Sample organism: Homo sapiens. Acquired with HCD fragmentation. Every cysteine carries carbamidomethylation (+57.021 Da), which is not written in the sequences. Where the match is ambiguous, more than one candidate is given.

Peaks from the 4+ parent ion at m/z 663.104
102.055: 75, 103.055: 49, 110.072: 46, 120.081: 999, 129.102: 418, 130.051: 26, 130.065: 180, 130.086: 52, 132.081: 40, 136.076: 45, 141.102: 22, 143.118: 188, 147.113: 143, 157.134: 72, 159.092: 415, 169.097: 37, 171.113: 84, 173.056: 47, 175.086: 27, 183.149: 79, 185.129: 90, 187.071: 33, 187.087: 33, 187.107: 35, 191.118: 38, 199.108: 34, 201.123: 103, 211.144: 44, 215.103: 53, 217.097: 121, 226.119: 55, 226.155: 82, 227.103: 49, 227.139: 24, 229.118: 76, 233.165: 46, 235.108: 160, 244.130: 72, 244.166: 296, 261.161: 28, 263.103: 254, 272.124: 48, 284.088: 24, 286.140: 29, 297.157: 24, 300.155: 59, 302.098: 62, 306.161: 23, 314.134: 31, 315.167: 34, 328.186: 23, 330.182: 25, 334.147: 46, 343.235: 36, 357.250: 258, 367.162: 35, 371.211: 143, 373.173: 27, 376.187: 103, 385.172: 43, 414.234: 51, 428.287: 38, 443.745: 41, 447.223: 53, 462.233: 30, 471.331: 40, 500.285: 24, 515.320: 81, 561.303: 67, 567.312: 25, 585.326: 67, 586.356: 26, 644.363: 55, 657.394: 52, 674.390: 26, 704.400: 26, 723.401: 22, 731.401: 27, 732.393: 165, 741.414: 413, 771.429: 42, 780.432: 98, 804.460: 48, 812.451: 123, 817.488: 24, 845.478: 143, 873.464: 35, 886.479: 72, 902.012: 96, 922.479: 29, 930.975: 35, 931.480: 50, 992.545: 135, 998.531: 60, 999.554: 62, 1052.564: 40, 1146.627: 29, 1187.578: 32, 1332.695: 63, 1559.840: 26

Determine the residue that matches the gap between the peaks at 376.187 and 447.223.
For a gap of 71.036, the match is alanine (A), with residue mass 71.037.

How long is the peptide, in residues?
Peptide length = 24 residues.

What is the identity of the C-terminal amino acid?
That is lysine (K).

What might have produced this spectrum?
FDIAVDGEPLGRVSFELFADKVPK
Posterior probability: 0.99

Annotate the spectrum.
147.113 y1 | 244.166 y2 | 343.235 y3 | 471.331 y4 | 586.356 y5 | 657.394 y6 | 804.460 y7 | 902.012 y16^2+ | 1052.564 y19^2+ | 263.103 b2 | 376.187 b3 | 447.223 b4 | 129.102 y1-H2O | 130.086 y1-NH3 | 226.155 y2-H2O | 227.139 y2-NH3 | 235.108 a2 | 272.124 internal VDG | 284.088 internal DGE-H2O | 286.140 internal AVD | 300.155 internal DIA | 302.098 internal DGE | 315.167 internal ADK | 414.234 internal ADKV | 462.233 internal FADK | 102.055 E immonium | 120.081 F immonium

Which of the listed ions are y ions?
y1, y2, y3, y4, y5, y6, y7, y16 and y19.